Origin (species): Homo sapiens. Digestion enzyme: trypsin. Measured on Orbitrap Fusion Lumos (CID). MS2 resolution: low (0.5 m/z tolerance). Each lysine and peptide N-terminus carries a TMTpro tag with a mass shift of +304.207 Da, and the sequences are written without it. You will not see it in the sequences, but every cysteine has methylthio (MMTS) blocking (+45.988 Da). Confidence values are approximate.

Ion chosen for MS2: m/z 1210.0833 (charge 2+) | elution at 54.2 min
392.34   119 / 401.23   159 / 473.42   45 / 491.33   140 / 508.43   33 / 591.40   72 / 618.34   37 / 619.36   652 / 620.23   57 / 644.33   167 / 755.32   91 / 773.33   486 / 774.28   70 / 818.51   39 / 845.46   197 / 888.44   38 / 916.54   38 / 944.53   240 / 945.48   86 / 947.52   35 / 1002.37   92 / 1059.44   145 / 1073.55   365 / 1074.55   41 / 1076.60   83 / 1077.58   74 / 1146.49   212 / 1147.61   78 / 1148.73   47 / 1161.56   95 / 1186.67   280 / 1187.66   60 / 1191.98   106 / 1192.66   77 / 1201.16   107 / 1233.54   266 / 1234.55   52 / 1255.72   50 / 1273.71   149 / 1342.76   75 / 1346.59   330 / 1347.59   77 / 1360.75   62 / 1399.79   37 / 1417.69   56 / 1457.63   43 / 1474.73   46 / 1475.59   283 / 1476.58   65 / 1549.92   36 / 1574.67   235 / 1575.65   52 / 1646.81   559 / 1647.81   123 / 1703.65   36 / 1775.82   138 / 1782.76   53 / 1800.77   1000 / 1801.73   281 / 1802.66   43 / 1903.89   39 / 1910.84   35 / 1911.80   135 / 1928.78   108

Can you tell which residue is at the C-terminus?
It is arginine (R).

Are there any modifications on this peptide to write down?
Modifications to report: none.

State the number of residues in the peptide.
21 residues.

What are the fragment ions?
401.23	y(3) +EPR
644.33	y(6) +GAD
773.33	y(7) +E
888.44	y(8) +D
1002.37	y(10) +GG
1059.44	y(11) +G
1146.49	y(12) +S
1233.54	y(13) +S
1346.59	y(14) +L
1475.59	y(15) +E
1574.67	y(16) +V
1703.65	y(17) +E
1800.77	y(18) +P
1928.78	y(19) +Q
392.34	b(1) +S
491.33	b(2) +V
619.36	b(3) +Q
845.46	b(5) +PE
944.53	b(6) +V
1073.55	b(7) +E
1186.67	b(8) +L
1273.71	b(9) +S
1360.75	b(10) +S
1417.69	b(11) +G
1474.73	b(12) +G
1646.81	b(14) +GD
1775.82	b(15) +E
1903.89	b(17) +GA
755.32	y(7)-H2O
1457.63	y(15)-H2O
1782.76	y(18)-H2O
1910.84	y(19)-H2O
1911.80	y(19)-NH3
473.42	b(2)-H2O
1255.72	b(9)-H2O
1342.76	b(10)-H2O
1399.79	b(11)-H2O
591.40	a(3)
916.54	a(6)
1201.16	parent-H2O^2
620.23	b(3) 13C
774.28	y(7) 13C
1074.55	b(7) 13C
1147.61	y(12) 13C
1187.66	b(8) 13C
1234.55	y(13) 13C
1347.59	y(14) 13C
1476.58	y(15) 13C
1575.65	y(16) 13C
1647.81	b(14) 13C
1801.73	y(18) 13C

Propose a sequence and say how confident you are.
SVQPEVELSSGGGDEGADEPR (99%)

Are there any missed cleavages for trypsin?
Zero.